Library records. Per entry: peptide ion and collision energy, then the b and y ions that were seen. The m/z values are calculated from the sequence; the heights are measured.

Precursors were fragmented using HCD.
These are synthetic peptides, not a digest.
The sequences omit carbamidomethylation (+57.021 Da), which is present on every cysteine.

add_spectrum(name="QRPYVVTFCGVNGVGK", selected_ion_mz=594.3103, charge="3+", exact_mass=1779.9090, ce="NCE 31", masses=np.array([147.113,204.134,285.167,287.171,303.203,322.679,360.224,372.214,395.697,422.737,474.267,545.283,569.290,573.336,576.287,604.798,630.357,644.352,743.420,789.398,790.388,844.468,937.456,991.536,1038.504]), heights=np.array([95,82,40,3,3,25,22,16,27,13,19,73,8,57,52,41,47,81,37,6,44,5,100,13,5]), assignment=["y1","y2","b2","y6++","y3","b5++","y4","b6++","y8++","b7++","y5","b4","y11++","y6","b9++","b10++","y7","b5","b6","b14++","y8","b7","y9","b8","y10"])

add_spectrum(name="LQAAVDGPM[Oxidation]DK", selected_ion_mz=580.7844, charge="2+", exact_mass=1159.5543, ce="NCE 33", masses=np.array([147.113,242.150,262.140,313.187,384.224,506.228,524.242,563.249,678.276,777.345,848.382,919.419]), heights=np.array([22,100,6,39,9,16,3,87,52,32,34,100]), assignment=["y1","b2","y2","b3","b4","y4","y10++","y5","y6","y7","y8","y9"])

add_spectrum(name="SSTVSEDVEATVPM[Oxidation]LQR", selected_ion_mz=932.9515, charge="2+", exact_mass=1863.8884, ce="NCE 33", masses=np.array([175.119,276.119,660.350,706.289,759.418,860.466,931.503,1060.546,1205.553,1274.641,1403.683,1490.716]), heights=np.array([25,5,38,4,6,13,14,20,100,9,5,8]), assignment=["y1","b3","y5","b7","y6","y7","y8","y9","b12","y11","y12","y13"])

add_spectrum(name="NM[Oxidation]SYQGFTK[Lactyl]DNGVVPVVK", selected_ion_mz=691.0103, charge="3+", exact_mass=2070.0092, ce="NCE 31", masses=np.array([147.113,173.128,246.181,262.086,345.250,349.118,442.302,512.181,541.371,563.827,573.250,640.240,640.439,697.261,697.461,716.296,811.504,815.364,844.329,926.531,945.377,962.959,1126.647,1145.493,1374.763,1431.584,1431.784]), heights=np.array([22,26,23,32,5,16,100,5,40,7,1,7,5,6,24,1,13,1,10,26,3,1,7,1,1,2,4]), assignment=["y1","y3++","y2","b2","y3","b3","y4","b4","y5","y10++","b9++","b5","y6","b6","y7","b12++","y8","b14++","b7","y9","b8","b17++","y10","b9","y12","b12","y13"])

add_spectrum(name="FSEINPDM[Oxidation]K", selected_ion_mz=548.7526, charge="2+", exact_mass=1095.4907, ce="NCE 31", masses=np.array([147.113,235.108,294.148,364.150,367.181,409.175,477.234,506.228,620.271,733.355,803.357,862.398,949.430]), heights=np.array([56,87,55,35,13,27,15,100,24,7,7,35,56]), assignment=["y1","b2","y2","b3","y6++","y3","b4","y4","y5","y6","b7","y7","y8"])

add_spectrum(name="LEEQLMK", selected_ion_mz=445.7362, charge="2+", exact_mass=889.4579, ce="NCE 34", masses=np.array([147.113,243.134,278.153,391.237,500.235,519.296,648.339,777.381]), heights=np.array([100,13,20,10,8,7,10,4]), assignment=["y1","b2","y2","y3","b4","y4","y5","y6"])

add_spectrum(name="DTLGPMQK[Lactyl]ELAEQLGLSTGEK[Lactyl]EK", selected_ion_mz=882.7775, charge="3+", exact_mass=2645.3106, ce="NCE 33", masses=np.array([147.113,217.082,276.155,330.166,387.187,476.271,536.753,567.306,593.295,605.314,615.281,628.813,662.336,743.339,763.383,850.415,852.439,943.455,963.499,1020.521,1021.509,1072.498,1133.605,1185.582,1256.619,1261.663,1385.662,1390.706]), heights=np.array([6,12,6,16,17,23,5,3,6,8,5,4,34,20,32,67,4,11,26,100,49,18,24,15,9,7,6,7]), assignment=["y1","b2","y2","b3","b4","y3","b9++","y10++","b10++","y4","b6","b11++","y5","b7","y6","y7","y15++","b8","y8","y9","b19++","b9","y10","b10","b11","y11","b12","y12"])

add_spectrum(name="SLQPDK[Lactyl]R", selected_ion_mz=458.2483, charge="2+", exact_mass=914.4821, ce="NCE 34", masses=np.array([175.119,201.123,294.161,329.182,375.235,426.235,490.262,587.315,715.373]), heights=np.array([79,26,6,7,100,11,10,85,22]), assignment=["y1","b2","y4++","b3","y2","b4","y3","y4","y5"])

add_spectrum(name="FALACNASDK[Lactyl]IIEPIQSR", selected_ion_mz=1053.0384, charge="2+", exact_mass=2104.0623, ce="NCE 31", masses=np.array([175.119,219.113,262.151,332.197,390.210,403.234,503.294,600.346,729.389,771.910,835.377,842.473,922.467,955.557,965.983,979.504,1155.673,1270.700,1357.732,1428.769,1542.812,1702.843]), heights=np.array([11,16,9,15,15,7,1,100,50,1,4,34,1,18,1,1,13,13,20,7,8,1]), assignment=["y1","b2","y2","b3","y3","b4","y4","y5","y6","y13++","b8","y7","b16++","y8","b17++","y17++","y9","y10","y11","y12","y13","y14"])

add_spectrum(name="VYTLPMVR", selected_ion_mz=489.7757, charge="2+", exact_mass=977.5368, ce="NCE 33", masses=np.array([175.119,251.644,263.139,274.187,364.187,405.228,502.281,615.365,716.412,879.476]), heights=np.array([30,6,23,2,8,3,80,21,100,27]), assignment=["y1","y4++","b2","y2","b3","y3","y4","y5","y6","y7"])

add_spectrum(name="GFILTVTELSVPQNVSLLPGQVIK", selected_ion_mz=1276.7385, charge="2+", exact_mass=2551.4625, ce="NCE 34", masses=np.array([147.113,205.097,260.197,318.181,359.265,431.265,532.313,544.345,631.381,641.398,754.482,867.566,954.598,974.556,1167.710,1392.821,1578.921]), heights=np.array([3,4,3,14,2,5,6,3,3,100,19,6,9,2,3,48,5]), assignment=["y1","b2","y2","b3","y3","b4","b5","y5","b6","y6","y7","y8","y9","b9","y11","y13","y15"])

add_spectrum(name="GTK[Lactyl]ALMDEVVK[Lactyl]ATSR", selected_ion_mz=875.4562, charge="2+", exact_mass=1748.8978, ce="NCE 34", masses=np.array([175.119,262.151,359.193,363.199,430.230,434.236,543.314,634.352,733.420,832.489,961.531,1076.558,1207.599,1320.683,1391.720]), heights=np.array([25,27,77,31,65,71,16,64,61,39,57,100,98,46,34]), assignment=["y1","y2","b3","y3","b4","y4","b5","y5","y6","y7","y8","y9","y10","y11","y12"])

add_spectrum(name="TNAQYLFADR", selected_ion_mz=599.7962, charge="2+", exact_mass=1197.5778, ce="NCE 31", masses=np.array([175.119,216.098,287.135,290.146,311.171,361.183,508.251,549.272,621.336,784.399,909.446,912.457,983.495,1097.537]), heights=np.array([93,84,100,13,4,31,54,10,53,89,4,55,58,3]), assignment=["y1","b2","b3","y2","y5++","y3","y4","y9++","y5","y6","b8","y7","y8","y9"])

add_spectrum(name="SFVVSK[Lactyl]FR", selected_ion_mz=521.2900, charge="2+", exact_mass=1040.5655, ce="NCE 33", masses=np.array([175.119,235.108,322.187,334.176,433.245,434.234,522.303,609.336,708.404,807.472]), heights=np.array([45,100,8,19,1,1,54,63,68,35]), assignment=["y1","b2","y2","b3","b4","b7++","y3","y4","y5","y6"])